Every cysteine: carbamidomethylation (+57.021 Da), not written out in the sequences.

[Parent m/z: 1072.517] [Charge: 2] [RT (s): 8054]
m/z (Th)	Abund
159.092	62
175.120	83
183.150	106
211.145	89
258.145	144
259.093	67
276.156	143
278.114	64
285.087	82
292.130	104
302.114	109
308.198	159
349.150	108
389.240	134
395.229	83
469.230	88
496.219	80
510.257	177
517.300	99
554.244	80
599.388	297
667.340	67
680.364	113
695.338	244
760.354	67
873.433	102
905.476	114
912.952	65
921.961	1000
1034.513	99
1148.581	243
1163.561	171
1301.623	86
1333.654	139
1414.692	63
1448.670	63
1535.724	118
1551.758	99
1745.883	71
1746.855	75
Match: WDPPLSDGGAPIEEYQIEK
Assignment confidence: 99%
Competing matches: none
Modifications: none | Formula: C97H142N22O33 | Calculated monoisotopic mass: 2143.0110 Da | Intensity explained: 68% | Cleavages seen: 10 of 18 | Source protein: Twitchin (unc-22, Q23551) | Taxon: Caenorhabditis elegans | Stretches of unproven order: W1-D2, S6-D7, G8-A10, P11-E14, E18-K19
Assigned peaks: 159.092: imm W, 183.150: internal-PL-CO, 211.145: internal-PL, 258.145: y2-H2O, 259.093: internal-EE, 276.156: y2, 292.130: internal-YQ, 302.114: b2, 308.198: internal-PPL, 389.240: y3, 395.229: internal-PPLS, 469.230: internal-PIEE, 496.219: b4, 510.257: internal-PPLSD, 517.300: y4, 667.340: y12²⁺, 680.364: y5, 760.354: internal-PIEEYQ, 873.433: y16²⁺, 912.952: y17-H2O²⁺, 921.961: y17²⁺, 1034.513: y8-NH3, 1148.581: y9, 1333.654: y12, 1535.724: y14

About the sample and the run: Organisms in this study: Caenorhabditis elegans and Homo sapiens. Digestion: trypsin. Instrument and fragmentation method: Q Exactive HF, HCD.